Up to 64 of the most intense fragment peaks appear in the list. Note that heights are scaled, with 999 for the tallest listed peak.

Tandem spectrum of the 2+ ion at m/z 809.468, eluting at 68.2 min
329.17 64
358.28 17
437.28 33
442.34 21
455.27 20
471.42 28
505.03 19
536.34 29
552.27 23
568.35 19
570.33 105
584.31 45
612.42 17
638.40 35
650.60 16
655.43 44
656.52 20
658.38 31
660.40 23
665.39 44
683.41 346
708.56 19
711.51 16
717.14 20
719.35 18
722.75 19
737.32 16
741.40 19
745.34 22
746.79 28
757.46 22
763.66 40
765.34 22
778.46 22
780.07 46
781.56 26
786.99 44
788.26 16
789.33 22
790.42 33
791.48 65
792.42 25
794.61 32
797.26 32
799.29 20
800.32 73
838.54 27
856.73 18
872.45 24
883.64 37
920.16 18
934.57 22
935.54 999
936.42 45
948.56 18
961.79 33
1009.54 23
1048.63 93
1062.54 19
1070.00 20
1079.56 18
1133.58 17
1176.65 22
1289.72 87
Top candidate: VLDELLPPADILPGR
Estimated confidence: almost certain
Modifications: none; From protein: Geranyl transferase (BAE27_10135, A0A1E7Z0D9); Taxon: Acidithiobacillus caldus; Observed mass: 1616.921 Da
Fragment annotation:
| m/z | ion |
|---|---|
| 329.17 | y3 |
| 442.34 | y4 |
| 552.27 | b5-H2O |
| 570.33 | b5 |
| 655.43 | a6 |
| 665.39 | b6-H2O |
| 683.41 | b6 |
| 838.54 | y8 |
| 935.54 | y9 |
| 936.42 | y9 isotope |
| 948.56 | b9 |
| 1048.63 | y10 |
| 1176.65 | b11 |
| 1289.72 | b12 |

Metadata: Biological source: Acidithiobacillus caldus. Sample details: strain: DSM 8584; genome: GCF_000175575.2; setting: axenic continuous culture, 38 °C; medium: Mackintosh basal salt medium with 5 mM potassium tetrathionate, pH 2.0. The protease here was trypsin. Measured on LTQ Orbitrap Elite (CID). Fragment masses are of low resolution, good to about 0.5 m/z.